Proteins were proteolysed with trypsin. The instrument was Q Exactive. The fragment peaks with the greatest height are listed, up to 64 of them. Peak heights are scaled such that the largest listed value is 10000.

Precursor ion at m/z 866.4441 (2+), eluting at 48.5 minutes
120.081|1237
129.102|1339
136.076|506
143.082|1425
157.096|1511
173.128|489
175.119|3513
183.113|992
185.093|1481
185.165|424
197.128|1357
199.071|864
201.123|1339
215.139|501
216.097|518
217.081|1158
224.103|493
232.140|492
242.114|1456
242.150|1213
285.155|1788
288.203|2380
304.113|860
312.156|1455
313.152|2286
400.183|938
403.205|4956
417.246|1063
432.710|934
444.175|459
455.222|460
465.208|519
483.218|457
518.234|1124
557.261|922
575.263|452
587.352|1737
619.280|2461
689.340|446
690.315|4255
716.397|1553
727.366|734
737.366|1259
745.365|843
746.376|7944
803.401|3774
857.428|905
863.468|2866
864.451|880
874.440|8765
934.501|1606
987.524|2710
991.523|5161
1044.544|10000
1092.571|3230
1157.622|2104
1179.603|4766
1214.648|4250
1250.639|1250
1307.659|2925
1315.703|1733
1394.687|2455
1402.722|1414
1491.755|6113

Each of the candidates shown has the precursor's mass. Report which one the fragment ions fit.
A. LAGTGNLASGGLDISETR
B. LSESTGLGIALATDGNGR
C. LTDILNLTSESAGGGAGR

Chosen: B (LSESTGLGIALATDGNGR).

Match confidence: 99%
Labelled peaks:
* 1044.54 = y11+
* 874.44 = y9+
* 403.21 = y4+
* 690.32 = y7+
* 1214.65 = b13+
* 803.40 = y8+
* 175.12 = y1+
* 987.52 = y10+
* 619.28 = y6+
* 1157.62 = y12+
* 1315.70 = y14+
* 312.16 = b3-H2O+
* 1402.72 = y15+
* 201.12 = b2+
* 217.08 = SE internal
* 518.23 = y5+
* 183.11 = b2-H2O+
* 557.26 = b6-H2O+
* 857.43 = precursor-H2O++
* 199.07 = SE-H2O internal
* 304.11 = SES internal
* 745.37 = b8+
* 727.37 = b8-H2O+
* 232.14 = y2+
* 173.13 = a2+
* 575.26 = b6+
Likely co-fragmented peptide: AAVPSGASTGAFEAVELR [z=2] - b2+ 143.08, b3+ 242.15, y2+ 288.20, y3+ 417.25, y5+ 587.35, y6+ 716.40, y7+ 863.47, y8+ 934.50, y9+ 991.52, y10+ 1092.57, y11+ 1179.60, y12+ 1250.64, y13+ 1307.66, y14+ 1394.69